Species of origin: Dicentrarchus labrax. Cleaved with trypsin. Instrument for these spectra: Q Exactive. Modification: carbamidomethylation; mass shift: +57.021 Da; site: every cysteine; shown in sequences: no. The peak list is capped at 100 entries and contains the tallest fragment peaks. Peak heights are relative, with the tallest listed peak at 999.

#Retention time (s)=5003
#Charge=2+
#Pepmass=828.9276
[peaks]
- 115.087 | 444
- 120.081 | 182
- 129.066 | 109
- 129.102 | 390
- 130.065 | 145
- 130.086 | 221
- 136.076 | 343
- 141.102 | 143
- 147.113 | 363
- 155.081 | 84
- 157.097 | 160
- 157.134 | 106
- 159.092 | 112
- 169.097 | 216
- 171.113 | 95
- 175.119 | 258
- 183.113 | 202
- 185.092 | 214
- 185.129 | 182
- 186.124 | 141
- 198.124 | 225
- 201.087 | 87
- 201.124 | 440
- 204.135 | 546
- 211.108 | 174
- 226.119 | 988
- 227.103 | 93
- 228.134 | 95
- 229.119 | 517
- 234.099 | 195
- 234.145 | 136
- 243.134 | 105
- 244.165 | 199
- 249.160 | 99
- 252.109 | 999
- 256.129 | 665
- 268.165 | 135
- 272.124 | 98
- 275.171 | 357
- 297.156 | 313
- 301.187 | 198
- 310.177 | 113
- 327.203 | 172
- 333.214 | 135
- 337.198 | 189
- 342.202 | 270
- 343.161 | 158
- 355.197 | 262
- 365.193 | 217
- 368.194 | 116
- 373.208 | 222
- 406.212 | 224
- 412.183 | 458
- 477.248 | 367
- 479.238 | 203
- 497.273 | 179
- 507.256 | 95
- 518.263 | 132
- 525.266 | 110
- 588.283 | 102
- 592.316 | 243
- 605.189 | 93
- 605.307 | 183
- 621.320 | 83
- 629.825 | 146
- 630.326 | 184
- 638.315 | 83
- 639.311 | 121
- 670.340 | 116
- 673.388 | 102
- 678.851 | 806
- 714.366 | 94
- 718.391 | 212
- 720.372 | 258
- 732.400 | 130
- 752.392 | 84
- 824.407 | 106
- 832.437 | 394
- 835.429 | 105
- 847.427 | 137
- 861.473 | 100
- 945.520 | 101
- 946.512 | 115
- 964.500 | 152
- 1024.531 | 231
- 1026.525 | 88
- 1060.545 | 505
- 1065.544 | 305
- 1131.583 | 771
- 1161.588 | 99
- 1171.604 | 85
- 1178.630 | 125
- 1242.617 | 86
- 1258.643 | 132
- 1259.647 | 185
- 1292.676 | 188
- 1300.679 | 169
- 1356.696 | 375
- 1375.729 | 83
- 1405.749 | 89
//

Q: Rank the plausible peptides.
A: GGHINLTMLGAMQVSK
Match confidence: 90%

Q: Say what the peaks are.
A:
y1-18	129.102
y1-17	130.086
y1	147.113
b3-18	234.099
y2	234.145
b3	252.109
y3	333.214
a4	337.198
b4	365.193
b5	479.238
b6	592.316
y7	720.372
b8	824.407
y9	964.500
b11	1065.544
y11	1178.630
y12	1292.676
y13	1405.749

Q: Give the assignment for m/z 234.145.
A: The ion observed at m/z 234.145 is y2. It represents the last 2 residues (SK), charge 1+.

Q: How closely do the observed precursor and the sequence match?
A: The m/z should be 828.9316 in theory, so the error is -4.9 ppm.